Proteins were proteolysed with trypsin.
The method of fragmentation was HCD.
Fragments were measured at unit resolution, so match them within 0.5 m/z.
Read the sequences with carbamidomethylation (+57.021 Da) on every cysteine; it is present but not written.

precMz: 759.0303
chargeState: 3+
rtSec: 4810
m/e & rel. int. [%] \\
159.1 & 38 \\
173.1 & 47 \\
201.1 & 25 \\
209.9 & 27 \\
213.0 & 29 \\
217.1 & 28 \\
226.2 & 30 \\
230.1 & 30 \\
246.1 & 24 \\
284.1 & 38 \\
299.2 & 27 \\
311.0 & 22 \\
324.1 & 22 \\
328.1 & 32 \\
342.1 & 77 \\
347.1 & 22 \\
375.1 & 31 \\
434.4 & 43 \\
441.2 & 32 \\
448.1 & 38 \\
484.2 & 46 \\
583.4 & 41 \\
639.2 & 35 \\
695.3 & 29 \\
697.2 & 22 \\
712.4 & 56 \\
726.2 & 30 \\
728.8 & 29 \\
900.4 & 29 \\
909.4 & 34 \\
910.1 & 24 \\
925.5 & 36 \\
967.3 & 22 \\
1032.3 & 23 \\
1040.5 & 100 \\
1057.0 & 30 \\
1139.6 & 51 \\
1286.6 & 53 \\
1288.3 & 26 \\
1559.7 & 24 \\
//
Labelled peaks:
* 159.1 = Imm-W
* 213.0 = b2
* 246.1 = y2
* 324.1 = b3-18
* 342.1 = b3
* 347.1 = y3
* 441.2 = b4
* 484.2 = y4
* 583.4 = y5
* 695.3 = y6-17
* 712.4 = y6
* 925.5 = y8
* 967.3 = y16(2+)
* 1032.3 = y17(2+)
* 1040.5 = y9
* 1139.6 = y10
* 1286.6 = y11
* 1559.7 = y13
Putative IDs:
* DPEVQFSWFVDNVEVHTAR	very strong
Mods: none; Theoretical neutral mass: 2274.0705 Da; Precursor error: -0.6 ppm; Bonds covered: 13 of 18; Termini: one end was not made by the enzyme; Stretches of unproven order: D1-P2, Q5-F6, S7-W8, N12-V13, A18-R19